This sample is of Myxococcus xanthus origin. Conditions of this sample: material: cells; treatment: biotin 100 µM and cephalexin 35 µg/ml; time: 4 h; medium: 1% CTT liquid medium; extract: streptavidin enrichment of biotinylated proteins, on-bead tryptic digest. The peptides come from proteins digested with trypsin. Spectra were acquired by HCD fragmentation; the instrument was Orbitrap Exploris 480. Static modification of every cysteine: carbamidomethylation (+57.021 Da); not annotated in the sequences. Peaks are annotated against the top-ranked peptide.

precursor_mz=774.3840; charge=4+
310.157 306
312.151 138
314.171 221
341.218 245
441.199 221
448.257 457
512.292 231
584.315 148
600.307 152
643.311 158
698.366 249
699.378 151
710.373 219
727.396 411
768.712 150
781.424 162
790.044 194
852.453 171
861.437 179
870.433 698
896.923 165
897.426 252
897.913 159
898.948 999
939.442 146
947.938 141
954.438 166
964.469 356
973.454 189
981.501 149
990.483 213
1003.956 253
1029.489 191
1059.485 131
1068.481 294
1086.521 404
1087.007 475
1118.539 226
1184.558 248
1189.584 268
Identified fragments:
341.218	b3
441.199	internal EPVD
512.292	y4
643.311	y14^3
698.366	y5
710.373	b7-17
727.396	b7
790.044	y18^3
861.437	y6
870.433	y12^2
898.948	y13^2
964.469	y14^2
973.454	y7-17
990.483	y7
1086.521	y16^2
1118.539	y8
1184.558	y18^2
1189.584	y9
Candidates, best first:
1. ILNVTGEPVDEMGPVK[Biotin]AQEYWSIHR [80%]